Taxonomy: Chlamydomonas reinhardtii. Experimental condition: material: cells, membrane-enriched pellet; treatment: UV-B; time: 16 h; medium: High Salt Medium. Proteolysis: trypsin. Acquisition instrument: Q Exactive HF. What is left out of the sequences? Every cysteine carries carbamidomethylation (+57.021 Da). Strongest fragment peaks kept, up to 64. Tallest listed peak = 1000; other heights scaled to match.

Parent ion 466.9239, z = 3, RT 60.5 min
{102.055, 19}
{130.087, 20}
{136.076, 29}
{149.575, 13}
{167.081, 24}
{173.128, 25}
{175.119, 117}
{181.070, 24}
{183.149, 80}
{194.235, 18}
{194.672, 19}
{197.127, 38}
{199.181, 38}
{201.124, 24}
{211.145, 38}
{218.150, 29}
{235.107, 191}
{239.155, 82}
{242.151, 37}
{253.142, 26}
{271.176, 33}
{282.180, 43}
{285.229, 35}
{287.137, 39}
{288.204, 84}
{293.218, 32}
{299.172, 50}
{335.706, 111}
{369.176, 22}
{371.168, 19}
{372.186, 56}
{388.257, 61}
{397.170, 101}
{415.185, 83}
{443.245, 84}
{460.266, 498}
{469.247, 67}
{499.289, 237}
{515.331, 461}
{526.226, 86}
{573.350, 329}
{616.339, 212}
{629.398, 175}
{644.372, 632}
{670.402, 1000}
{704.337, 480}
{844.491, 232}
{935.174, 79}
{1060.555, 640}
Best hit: GALPSETVENLLR (0.99)
Mods: none | Elemental formula: C60H103N17O21 | Cleavages seen: 7 of 12 | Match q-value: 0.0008 | Taxon: Chlamydomonas reinhardtii | Observed mass: 1397.750 Da
Identified fragments: y1 (175.119) | y2 (288.204) | y4 (515.331) | y5 (644.372) | y7 (844.491) | y9 (1060.555) | b3 (242.151) | y2-NH3 (271.176) | int. ALP (282.180) | int. PSET (415.185) | immonium E (102.055)